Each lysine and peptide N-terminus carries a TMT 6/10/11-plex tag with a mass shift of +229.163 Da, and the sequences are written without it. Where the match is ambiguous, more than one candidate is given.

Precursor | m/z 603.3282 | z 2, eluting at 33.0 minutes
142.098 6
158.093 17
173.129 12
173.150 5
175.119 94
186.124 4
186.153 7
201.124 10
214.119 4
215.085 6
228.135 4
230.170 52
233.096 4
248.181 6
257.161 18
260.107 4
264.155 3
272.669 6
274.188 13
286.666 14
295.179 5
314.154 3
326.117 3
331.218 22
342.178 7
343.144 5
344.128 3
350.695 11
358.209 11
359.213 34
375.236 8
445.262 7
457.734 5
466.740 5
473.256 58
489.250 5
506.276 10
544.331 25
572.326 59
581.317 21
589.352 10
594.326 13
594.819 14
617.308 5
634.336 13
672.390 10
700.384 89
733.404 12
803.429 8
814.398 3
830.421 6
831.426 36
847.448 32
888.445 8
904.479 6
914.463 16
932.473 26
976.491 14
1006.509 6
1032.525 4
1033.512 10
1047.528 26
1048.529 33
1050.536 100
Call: ENVQMTVR [firm]
Formula: C47[13C]4H89N14[15N]O16S
Precursor mass error: -1.5 ppm
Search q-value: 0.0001
From protein: Protein Obscurin (Obsc, A8DYP0)
Location: 1520-1527
Taxon: Drosophila melanogaster
Observed mass: 1204.642 Da
Residues the ladder does not order: none
Labelled peaks: 158.09 (y(1)-17), 173.13 (internal TV-28), 175.12 (y(1)), 186.12 (internal NV-28), 201.12 (internal TV), 214.12 (internal NV), 215.09 (internal MT-18), 228.14 (internal VQ), 230.17 (tag ion), 233.10 (internal MT), 257.16 (y(2)-17), 260.11 (internal QM), 274.19 (y(2)), 331.22 (a(1)), 342.18 (internal NVQ), 358.21 (y(3)-17), 359.21 (b(1)), 375.24 (y(3)), 445.26 (a(2)), 473.26 (b(2)), 489.25 (y(4)-17), 506.28 (y(4)), 544.33 (a(3)), 572.33 (b(3)), 594.33 (parent-18^2), 594.82 (parent-17^2), 617.31 (y(5)-17), 634.34 (y(5)), 672.39 (a(4)), 700.38 (b(4)), 733.40 (y(6)), 803.43 (a(5)), 814.40 (b(5)-17), 830.42 (y(7)-17), 831.43 (b(5)), 847.45 (y(7)), 904.48 (a(6)), 914.46 (b(6)-18), 932.47 (b(6))

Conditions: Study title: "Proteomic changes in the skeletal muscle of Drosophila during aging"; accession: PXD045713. Organism(s): Drosophila melanogaster. Sample details: run type: fraction series; strain: w1118; material: thorax (skeletal muscle), male; mixed conditions: age 1 week and 8 weeks; fraction: 6. Digested with trypsin. The peptide ions were fragmented by HCD; the mass spectrometer was Orbitrap Fusion.